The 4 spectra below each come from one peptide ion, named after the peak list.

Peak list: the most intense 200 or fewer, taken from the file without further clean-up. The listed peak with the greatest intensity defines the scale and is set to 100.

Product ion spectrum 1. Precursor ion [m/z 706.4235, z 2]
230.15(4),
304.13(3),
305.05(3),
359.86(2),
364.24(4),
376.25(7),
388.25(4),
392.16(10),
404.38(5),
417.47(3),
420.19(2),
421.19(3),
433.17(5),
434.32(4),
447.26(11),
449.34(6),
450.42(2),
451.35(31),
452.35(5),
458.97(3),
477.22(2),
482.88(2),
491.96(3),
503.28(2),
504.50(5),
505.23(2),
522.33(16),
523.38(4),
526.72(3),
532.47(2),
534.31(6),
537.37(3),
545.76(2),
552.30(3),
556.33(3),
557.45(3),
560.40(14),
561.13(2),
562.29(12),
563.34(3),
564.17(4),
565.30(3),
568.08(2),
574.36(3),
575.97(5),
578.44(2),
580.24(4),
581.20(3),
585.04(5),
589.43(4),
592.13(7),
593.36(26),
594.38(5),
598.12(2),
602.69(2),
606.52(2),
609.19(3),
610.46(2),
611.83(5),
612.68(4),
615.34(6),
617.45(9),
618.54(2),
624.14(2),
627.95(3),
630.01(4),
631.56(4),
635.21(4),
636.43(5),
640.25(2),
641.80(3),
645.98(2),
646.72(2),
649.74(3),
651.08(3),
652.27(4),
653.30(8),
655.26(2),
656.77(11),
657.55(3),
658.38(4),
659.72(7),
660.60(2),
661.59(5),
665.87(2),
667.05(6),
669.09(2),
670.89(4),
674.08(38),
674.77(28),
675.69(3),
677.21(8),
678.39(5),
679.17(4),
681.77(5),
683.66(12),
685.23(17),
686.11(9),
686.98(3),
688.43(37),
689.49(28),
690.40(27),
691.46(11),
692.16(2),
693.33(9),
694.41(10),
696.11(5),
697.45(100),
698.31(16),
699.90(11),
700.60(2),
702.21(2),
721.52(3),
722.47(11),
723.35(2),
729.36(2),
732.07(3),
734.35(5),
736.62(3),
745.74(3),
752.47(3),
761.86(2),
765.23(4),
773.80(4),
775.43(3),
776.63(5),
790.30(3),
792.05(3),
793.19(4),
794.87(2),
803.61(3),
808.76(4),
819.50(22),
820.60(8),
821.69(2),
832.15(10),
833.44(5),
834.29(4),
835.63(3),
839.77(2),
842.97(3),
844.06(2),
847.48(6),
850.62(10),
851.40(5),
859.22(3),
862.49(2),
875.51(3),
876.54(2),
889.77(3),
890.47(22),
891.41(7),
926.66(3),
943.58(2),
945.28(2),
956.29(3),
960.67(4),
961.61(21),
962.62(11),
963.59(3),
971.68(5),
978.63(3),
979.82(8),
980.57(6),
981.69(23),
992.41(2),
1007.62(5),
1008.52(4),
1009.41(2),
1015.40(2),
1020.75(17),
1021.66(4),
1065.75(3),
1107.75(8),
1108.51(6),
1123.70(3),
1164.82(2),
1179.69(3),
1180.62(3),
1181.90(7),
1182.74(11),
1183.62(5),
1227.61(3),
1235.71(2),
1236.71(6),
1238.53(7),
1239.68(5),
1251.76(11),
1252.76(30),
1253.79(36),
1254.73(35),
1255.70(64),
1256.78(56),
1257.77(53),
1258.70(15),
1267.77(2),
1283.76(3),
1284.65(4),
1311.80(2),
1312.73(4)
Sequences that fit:
1. [+304.2071]-SGLQEAAK[+304.2071] [0.99]
Ions assigned: 364.24 -> a1 | 392.16 -> b1 | 449.34 -> b2 | 450.42 -> b2 iso1 | 451.35 -> y1 | 452.35 -> y1 iso1 | 522.33 -> y2 | 523.38 -> y2 iso1 | 534.31 -> a3 | 562.29 -> b3 | 563.34 -> b3 iso1 | 593.36 -> y3 | 594.38 -> y3 iso1 | 697.45 -> precursor-18^2 | 722.47 -> y4 | 723.35 -> y4 iso1 | 819.50 -> b5 | 820.60 -> b5 iso1 | 850.62 -> y5 | 890.47 -> b6 | 891.41 -> b6 iso1 | 961.61 -> b7 | 962.62 -> b7 iso1

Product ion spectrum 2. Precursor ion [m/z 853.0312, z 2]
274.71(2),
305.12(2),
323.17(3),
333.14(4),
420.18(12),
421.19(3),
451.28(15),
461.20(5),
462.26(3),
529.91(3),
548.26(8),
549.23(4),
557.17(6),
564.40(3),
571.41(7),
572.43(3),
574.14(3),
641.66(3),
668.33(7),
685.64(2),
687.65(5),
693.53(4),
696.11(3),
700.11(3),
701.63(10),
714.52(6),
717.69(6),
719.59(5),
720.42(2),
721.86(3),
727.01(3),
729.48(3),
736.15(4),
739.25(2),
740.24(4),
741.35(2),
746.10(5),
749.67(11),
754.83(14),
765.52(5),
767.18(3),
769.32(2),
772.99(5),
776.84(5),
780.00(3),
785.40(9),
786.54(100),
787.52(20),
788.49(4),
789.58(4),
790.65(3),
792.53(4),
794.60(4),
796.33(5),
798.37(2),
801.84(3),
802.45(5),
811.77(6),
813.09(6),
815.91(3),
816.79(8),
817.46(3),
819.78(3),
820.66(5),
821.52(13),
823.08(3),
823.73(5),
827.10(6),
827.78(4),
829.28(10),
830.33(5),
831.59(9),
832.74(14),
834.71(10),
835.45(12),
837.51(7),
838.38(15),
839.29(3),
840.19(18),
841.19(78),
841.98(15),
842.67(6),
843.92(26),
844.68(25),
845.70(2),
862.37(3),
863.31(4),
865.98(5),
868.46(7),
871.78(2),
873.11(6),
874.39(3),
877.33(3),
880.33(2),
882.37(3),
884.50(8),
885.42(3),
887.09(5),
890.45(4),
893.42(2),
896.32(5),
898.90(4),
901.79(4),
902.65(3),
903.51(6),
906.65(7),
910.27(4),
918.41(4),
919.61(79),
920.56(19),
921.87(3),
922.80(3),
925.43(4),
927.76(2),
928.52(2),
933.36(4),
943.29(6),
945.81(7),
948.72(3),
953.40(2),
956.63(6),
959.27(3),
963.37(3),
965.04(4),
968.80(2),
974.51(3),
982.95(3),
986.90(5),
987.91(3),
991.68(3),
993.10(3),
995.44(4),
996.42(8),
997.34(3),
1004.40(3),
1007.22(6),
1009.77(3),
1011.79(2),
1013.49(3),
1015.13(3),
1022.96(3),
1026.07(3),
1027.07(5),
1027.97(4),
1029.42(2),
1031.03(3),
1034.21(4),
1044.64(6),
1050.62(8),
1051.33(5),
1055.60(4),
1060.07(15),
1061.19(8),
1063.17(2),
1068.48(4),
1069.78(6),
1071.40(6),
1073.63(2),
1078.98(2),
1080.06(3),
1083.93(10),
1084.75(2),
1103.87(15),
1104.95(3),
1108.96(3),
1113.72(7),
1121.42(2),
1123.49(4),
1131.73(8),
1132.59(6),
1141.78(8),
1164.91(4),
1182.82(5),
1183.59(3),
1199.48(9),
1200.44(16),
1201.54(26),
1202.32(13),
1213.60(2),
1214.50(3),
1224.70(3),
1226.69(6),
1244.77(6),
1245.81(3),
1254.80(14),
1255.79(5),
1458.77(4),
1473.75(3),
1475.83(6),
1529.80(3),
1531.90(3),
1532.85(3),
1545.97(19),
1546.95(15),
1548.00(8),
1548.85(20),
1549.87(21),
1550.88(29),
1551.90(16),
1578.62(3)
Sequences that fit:
1. [+304.2071]-RLPDGIGQLK[+304.2071] [0.98]
Ions assigned: 451.28 -> y1 | 564.40 -> y2 | 749.67 -> y4 | 786.54 -> b4 | 787.52 -> b4 iso1 | 843.92 -> precursor-18^2 | 919.61 -> y6 | 920.56 -> y6 iso1 | 956.63 -> b6 | 1131.73 -> y8 | 1132.59 -> y8 iso1 | 1141.78 -> b8 | 1244.77 -> y9 | 1245.81 -> y9 iso1 | 1254.80 -> b9 | 1255.79 -> b9 iso1

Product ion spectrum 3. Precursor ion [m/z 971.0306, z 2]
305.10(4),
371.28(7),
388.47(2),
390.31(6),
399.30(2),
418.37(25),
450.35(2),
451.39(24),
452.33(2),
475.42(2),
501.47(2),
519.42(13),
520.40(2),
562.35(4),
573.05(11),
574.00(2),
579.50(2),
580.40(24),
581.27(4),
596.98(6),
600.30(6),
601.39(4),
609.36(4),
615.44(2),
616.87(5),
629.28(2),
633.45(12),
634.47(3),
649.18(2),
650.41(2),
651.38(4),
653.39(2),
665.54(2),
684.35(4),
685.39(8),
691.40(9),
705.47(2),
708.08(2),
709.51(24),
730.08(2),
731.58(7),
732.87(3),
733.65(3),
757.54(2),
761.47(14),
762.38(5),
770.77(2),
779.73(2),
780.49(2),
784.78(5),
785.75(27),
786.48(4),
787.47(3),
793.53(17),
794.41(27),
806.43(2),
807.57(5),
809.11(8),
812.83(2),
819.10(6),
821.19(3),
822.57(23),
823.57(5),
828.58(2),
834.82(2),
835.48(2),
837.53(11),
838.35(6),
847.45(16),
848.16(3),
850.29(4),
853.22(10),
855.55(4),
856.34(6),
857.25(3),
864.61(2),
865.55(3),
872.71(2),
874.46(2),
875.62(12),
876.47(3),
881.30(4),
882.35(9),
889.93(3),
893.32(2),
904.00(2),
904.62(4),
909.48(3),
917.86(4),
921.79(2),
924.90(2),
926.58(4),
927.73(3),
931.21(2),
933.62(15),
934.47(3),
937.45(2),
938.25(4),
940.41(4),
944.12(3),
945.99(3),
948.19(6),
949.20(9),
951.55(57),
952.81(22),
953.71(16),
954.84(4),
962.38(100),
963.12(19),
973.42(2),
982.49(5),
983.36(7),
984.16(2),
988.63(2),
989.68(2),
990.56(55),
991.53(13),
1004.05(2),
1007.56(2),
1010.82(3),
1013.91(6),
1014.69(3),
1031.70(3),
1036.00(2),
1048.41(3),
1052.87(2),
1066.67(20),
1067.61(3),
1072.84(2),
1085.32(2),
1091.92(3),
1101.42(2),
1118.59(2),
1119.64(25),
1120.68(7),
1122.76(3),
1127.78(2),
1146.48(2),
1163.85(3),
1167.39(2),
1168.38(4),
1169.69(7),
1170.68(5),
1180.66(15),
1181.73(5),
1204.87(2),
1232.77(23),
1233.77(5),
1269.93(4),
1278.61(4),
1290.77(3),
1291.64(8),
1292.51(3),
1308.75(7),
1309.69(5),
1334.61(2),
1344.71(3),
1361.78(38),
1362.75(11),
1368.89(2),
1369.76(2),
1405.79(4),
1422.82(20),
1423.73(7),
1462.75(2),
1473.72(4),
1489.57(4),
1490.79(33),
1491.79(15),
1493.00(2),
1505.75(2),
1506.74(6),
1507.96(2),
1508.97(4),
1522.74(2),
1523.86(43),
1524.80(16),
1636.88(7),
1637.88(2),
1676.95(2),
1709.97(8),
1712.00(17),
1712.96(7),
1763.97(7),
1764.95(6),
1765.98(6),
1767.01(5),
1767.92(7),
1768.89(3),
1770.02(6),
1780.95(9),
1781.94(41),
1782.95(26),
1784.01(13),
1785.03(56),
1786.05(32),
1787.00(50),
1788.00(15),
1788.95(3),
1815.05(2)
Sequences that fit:
1. [+304.2071]-LTNQNDELEEK[+304.2071] [0.99]
Ions assigned: 390.31 -> a1 | 418.37 -> b1 | 451.39 -> y1 | 452.33 -> y1 iso1 | 519.42 -> b2 | 520.40 -> b2 iso1 | 580.40 -> y2 | 581.27 -> y2 iso1 | 633.45 -> b3 | 634.47 -> b3 iso1 | 691.40 -> y3-18 | 709.51 -> y3 | 761.47 -> b4 | 762.38 -> b4 iso1 | 822.57 -> y4 | 823.57 -> y4 iso1 | 875.62 -> b5 | 876.47 -> b5 iso1 | 933.62 -> y5-18 | 934.47 -> y5-18 iso1 | 951.55 -> y5 | 962.38 -> precursor-18^2 | 990.56 -> b6 | 991.53 -> b6 iso1 | 1066.67 -> y6 | 1067.61 -> y6 iso1 | 1119.64 -> b7 | 1120.68 -> b7 iso1 | 1180.66 -> y7 | 1181.73 -> y7 iso1 | 1232.77 -> b8 | 1233.77 -> b8 iso1 | 1290.77 -> y8-18 | 1291.64 -> y8-17 | 1292.51 -> y8-17 iso1 | 1308.75 -> y8 | 1309.69 -> y8 iso1 | 1344.71 -> b9-17 | 1361.78 -> b9 | 1362.75 -> b9 iso1 | 1405.79 -> y9-17 | 1422.82 -> y9 | 1423.73 -> y9 iso1 | 1490.79 -> b10 | 1491.79 -> b10 iso1 | 1523.86 -> y10 | 1524.80 -> y10 iso1

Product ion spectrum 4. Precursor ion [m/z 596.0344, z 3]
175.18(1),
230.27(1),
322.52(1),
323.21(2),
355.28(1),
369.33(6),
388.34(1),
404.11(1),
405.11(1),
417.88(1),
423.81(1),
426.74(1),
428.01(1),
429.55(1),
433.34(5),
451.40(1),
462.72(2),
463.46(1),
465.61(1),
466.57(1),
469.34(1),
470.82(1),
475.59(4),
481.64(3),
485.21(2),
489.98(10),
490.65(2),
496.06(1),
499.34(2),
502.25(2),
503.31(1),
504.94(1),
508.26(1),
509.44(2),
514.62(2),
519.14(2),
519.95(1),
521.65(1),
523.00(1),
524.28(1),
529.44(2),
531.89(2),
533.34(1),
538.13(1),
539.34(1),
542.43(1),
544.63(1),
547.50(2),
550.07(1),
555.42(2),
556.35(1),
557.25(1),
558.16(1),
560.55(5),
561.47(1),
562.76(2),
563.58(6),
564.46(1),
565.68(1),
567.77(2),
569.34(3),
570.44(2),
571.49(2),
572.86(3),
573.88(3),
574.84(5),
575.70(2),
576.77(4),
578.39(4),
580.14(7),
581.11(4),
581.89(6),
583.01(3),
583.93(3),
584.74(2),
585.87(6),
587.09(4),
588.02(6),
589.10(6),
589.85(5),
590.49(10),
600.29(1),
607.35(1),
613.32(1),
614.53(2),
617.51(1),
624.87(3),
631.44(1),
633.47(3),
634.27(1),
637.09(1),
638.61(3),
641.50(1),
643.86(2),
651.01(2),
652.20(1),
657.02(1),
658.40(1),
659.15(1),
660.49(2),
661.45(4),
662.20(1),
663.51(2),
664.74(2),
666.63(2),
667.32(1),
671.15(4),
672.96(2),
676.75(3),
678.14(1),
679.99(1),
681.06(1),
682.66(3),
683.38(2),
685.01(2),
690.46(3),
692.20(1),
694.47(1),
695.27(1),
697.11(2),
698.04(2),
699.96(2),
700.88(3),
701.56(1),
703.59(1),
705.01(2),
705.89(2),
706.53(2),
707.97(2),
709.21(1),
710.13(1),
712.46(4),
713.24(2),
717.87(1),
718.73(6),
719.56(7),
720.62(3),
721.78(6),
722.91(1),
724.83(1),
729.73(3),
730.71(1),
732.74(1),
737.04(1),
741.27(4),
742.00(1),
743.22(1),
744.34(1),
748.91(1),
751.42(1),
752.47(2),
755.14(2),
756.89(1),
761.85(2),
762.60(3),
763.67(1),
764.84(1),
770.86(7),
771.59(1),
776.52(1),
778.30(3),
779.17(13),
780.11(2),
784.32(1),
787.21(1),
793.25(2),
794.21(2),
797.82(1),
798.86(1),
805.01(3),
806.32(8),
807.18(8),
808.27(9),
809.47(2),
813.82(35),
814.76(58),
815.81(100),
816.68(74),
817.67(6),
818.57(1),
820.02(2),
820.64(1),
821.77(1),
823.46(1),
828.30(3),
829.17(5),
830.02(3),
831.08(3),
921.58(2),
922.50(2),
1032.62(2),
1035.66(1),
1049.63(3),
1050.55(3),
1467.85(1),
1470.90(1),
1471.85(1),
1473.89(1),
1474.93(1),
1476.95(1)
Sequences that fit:
1. [+304.2071]-K[+304.2071]QIFTNTVAR [0.90]
Ions assigned: 489.98 -> b3^2 | 590.49 -> precursor-18^3 | 661.45 -> y6 | 671.15 -> b6^2 | 808.27 -> y7 | 809.47 -> y7 iso1 | 1049.63 -> y9 | 1050.55 -> y9 iso1

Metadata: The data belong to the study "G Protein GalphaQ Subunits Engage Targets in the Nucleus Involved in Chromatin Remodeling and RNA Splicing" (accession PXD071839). This sample is of Homo sapiens origin. Experimental condition: strain: HEK293A; material: cells; extract: streptavidin pulldown of biotinylated proteins; multiplexed conditions: Galphaq(Q209L)-TurboID, Galphaq(wild type)-TurboID, TurboID-CaaX control. The protein sample was treated with trypsin for digestion. Instrument and fragmentation method: Orbitrap Fusion, CID. Fragment masses are of low resolution, good to about 0.5 m/z.